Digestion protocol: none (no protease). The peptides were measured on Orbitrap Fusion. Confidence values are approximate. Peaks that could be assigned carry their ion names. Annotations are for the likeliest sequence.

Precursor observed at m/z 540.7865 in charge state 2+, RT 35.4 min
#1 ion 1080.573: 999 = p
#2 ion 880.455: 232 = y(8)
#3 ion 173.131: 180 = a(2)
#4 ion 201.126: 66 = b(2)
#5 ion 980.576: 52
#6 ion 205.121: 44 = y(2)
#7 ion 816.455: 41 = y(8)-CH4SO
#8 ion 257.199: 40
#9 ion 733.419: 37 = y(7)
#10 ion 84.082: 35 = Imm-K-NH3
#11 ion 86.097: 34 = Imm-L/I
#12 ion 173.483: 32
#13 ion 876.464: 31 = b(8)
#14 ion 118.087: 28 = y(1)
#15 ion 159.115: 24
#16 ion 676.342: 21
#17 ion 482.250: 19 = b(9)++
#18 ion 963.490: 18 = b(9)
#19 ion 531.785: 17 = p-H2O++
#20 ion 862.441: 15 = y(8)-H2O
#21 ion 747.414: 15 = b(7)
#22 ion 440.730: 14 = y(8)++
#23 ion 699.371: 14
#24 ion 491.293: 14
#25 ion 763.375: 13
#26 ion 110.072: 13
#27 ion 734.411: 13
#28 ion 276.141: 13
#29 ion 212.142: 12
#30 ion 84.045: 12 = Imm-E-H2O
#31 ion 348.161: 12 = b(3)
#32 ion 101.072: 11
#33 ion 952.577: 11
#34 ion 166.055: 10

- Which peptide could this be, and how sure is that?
  TVM(+15.99)KTGLESV
Certainty: very strong

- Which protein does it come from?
  Ryanodine receptor 2 (RYR2, Q92736), residues 3044 to 3053.

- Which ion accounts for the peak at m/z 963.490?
  m/z 963.490 represents b(9), namely the first 9 residues (TVMKTGLES), charge 1+.

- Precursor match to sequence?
  Since the calculated m/z is 540.7839, the error works out to +4.8 ppm.